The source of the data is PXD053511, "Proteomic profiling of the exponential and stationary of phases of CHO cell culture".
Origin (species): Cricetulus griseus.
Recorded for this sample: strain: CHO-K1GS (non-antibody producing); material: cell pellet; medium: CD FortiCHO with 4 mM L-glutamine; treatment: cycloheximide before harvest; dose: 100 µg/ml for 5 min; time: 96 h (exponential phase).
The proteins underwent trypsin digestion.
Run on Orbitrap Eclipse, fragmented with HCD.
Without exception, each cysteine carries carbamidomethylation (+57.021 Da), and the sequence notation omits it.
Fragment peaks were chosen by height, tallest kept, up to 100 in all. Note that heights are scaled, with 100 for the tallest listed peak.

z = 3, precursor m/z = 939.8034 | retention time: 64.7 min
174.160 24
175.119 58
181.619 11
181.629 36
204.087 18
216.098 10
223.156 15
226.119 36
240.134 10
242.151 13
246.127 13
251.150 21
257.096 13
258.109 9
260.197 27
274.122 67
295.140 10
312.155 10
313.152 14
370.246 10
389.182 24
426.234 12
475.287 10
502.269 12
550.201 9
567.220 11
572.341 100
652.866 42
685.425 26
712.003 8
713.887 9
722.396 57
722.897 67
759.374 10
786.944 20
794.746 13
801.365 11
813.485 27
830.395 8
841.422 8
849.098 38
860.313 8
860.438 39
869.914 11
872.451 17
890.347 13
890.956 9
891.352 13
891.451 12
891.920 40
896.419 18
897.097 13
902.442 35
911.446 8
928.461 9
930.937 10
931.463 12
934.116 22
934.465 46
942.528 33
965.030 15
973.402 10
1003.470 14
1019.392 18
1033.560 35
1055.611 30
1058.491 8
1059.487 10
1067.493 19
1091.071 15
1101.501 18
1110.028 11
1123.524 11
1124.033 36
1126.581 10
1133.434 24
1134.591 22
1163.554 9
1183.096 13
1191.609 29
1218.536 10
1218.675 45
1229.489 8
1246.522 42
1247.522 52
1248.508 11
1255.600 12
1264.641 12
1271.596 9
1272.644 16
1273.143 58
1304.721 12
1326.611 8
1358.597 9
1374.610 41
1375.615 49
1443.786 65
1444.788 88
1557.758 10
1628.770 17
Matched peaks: y2+ +LK (260.197) | y4+ +SQ (475.287) | y5+ +P (572.341) | y6+ +L (685.425) | y7+ +Q (813.485) | y8+ +E (942.528) | y9+ +L (1055.611) | y10+ +Y (1218.675) | y12+ +PQ (1443.786) | y12++ (722.396) | y21++ (1272.644) | b2+ +LC (274.122) | b7+ (890.347) | b8+ +E (1019.392) | b9+ +N (1133.434) | b9++ (567.220) | b10+ +L (1246.522) | b11+ +K (1374.610) | b18++ (1123.524) | y3-H2O+ (370.246) | y12-NH3++ (713.887) | b10-NH3+ (1229.489) | b19-NH3++ (1163.554) | a2+ (246.127) | internal-PSQ-H2O (295.140) | internal-PSQ (313.152) | internal-PQY (389.182) | internal-QLPS (426.234) | internal-PQYL (502.269) | y12++ 13C (722.897) | b7+ 13C (891.352) | b10+ 13C (1247.522) | b11+ 13C (1375.615) | y12+ 13C (1444.788)
Potential peptides:
#1 LCYNSDHENLKPQYLEQLPSQLK: 99%
Elemental formula: C124H193N33O40S
Bonds covered: 14 of 22
Precursor neutral mass: 2816.388 Da